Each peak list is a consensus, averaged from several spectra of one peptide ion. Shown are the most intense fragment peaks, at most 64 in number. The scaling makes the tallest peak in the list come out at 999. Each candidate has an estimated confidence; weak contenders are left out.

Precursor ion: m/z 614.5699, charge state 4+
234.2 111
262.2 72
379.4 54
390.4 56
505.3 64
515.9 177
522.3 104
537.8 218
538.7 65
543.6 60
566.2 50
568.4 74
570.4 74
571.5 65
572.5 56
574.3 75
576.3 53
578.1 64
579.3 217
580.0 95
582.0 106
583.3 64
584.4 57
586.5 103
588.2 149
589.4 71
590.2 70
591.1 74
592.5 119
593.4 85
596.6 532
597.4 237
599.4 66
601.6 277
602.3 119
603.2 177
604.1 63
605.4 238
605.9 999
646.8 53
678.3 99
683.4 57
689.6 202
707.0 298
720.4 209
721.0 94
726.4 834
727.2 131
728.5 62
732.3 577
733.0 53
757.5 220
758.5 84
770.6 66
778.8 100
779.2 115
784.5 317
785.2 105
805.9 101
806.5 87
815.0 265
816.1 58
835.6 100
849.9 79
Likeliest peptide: NFQKPLVDTGSSIHSSPGLQQSK
Conf.: 0.99
Molecular formula: C106H171N31O36
Monoisotopic mass: 2454.2503 Da
Share of listed intensity explained: 24%
Source protein: Tuberous sclerosis 1 protein homolog (tsc1, Q09778)
Protein positions: 847-869
Species: Schizosaccharomyces pombe
Order not fixed by the main ion series: N1-F2, K4-L6, D8-T9, S11-G18, L19-Q21, S22-K23
Assigned peaks: 234.2 = y2, 262.2 = b2, 390.4 = b3, 522.3 = b9²⁺, 603.2 = y5, 604.1 = y5 M+1, 678.3 = y13²⁺, 689.6 = y20³⁺, 707.0 = y14²⁺, 728.5 = b6, 732.3 = y21³⁺, 757.5 = y7 or y15²⁺, 815.0 = y16²⁺

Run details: Sample organism: Schizosaccharomyces pombe. The fragments were produced by CID. Fragment masses are of low resolution, good to about 0.5 m/z.